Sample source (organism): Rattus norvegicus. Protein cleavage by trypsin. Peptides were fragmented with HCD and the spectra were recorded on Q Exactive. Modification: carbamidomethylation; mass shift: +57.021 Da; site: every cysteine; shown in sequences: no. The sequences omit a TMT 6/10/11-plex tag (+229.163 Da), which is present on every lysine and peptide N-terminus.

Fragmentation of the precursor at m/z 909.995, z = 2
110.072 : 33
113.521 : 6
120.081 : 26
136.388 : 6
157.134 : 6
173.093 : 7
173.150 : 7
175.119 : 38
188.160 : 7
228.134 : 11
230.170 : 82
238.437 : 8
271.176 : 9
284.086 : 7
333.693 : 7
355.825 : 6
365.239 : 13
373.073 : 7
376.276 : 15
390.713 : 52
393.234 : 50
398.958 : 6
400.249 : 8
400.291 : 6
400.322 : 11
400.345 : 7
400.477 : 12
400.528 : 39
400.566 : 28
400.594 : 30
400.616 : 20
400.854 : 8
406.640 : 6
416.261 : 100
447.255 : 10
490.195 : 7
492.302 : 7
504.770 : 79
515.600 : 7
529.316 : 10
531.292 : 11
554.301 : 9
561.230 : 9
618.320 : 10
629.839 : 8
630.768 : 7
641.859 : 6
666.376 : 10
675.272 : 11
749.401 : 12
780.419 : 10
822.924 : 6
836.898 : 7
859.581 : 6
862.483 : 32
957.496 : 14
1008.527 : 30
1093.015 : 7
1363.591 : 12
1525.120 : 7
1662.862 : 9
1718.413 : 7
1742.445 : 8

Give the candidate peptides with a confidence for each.
* YVQELPLESDGALR	0.99

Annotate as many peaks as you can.
y1 (175.119), y4 (416.261), y5 (531.292), y6 (618.320), y9 (957.496), b1 (393.234), b2 (492.302), b4 (749.401), b5 (862.483), y2-NH3 (271.176), a1 (365.239), whole tag (230.170)

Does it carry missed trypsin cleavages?
No missed cleavages.